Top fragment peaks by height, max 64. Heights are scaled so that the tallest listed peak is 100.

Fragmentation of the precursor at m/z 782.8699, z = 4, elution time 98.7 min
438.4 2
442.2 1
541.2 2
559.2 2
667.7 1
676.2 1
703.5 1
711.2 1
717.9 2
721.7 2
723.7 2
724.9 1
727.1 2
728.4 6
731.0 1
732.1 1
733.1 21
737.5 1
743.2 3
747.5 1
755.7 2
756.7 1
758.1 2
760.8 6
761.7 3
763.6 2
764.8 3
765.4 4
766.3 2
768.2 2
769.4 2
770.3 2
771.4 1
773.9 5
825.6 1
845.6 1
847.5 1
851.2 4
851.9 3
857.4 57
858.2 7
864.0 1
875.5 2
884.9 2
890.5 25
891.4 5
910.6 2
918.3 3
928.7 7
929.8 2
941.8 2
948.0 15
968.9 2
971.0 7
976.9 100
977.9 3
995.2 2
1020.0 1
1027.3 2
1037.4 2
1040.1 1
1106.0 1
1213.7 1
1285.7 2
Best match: AESGDVPVYHHTGAVEQSSSVDGDETLGRK selected as M+1
Estimated probability: 80%
Alternative assignments: AESGDVPVYHHTGAVEQ(deam)SSSVDGDETLGRK 5%
Source protein: PTS system, fructose-specific IIC component (SAMN02745229_00588, A0A1M5TQ28) | Position in protein: 264-293 | Precursor neutral mass: 3127.450 Da (M+1 peak)
Assignments, assuming the first: 541.2 b6-18 | 559.2 b6 | 760.8 b15^2 | 857.4 y24^3 or y8-18 | 890.5 y25^3 or a9 | 928.7 y26^3

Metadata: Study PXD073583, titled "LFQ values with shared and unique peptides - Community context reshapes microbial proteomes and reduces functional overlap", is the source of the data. Recorded for this sample: medium: YCFA medium. The proteins were cleaved with trypsin. Precursor fragmentation: CID. MS2 resolution: low (0.5 m/z tolerance).